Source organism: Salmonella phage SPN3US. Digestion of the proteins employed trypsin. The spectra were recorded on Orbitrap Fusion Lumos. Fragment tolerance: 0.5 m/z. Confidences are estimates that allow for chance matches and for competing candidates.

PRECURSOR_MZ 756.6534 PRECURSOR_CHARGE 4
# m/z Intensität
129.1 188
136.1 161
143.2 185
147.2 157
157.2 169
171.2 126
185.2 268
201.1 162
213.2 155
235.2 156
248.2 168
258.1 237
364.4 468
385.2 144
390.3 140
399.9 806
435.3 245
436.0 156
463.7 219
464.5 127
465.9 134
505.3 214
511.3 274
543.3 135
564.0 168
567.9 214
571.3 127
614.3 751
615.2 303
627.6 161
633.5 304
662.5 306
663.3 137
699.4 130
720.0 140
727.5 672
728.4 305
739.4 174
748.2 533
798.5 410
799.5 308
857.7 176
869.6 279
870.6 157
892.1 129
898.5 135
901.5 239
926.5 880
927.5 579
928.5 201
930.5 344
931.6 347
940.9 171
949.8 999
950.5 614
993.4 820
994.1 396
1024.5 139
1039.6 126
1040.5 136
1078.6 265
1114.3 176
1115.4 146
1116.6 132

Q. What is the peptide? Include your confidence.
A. RLDSAALAAGISPSYINAHGKPQSIGAETK (high, 99%)

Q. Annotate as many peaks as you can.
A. 129.1 [a1 or y1-H2O], 136.1 [Imm-Y], 147.2 [y1], 248.2 [y2], 364.4 [b7²⁺], 385.2 [b3], 399.9 [b8²⁺], 435.3 [b9²⁺], 463.7 [b10²⁺], 465.9 [y9²⁺], 505.3 [y5], 543.3 [b5], 564.0 [b12²⁺], 614.3 [b6], 615.2 [b6+i], 633.5 [y18³⁺], 662.5 [y19³⁺ or y13²⁺], 727.5 [b7], 728.4 [b7+i], 798.5 [b8], 857.7 [y16²⁺], 869.6 [b9], 870.6 [b9+i], 892.1 [y17-H2O²⁺], 898.5 [a10], 901.5 [y17²⁺], 926.5 [b10], 927.5 [b10+i], 930.5 [y9], 949.8 [y18²⁺], 993.4 [y19²⁺], 1039.6 [b11]

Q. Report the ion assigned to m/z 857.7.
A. m/z 857.7 is due to y16²⁺, that is, the last 16 residues (YINAHGKPQSIGAETK), charge 2+.

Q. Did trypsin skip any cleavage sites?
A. The missed-cleavage count is 1, with no cut after R1.

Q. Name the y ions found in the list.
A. y1, y2, y5, y9, y16, y17, y18 and y19.

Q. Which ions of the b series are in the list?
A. b3, b5, b6, b7, b8, b9, b10, b11 and b12.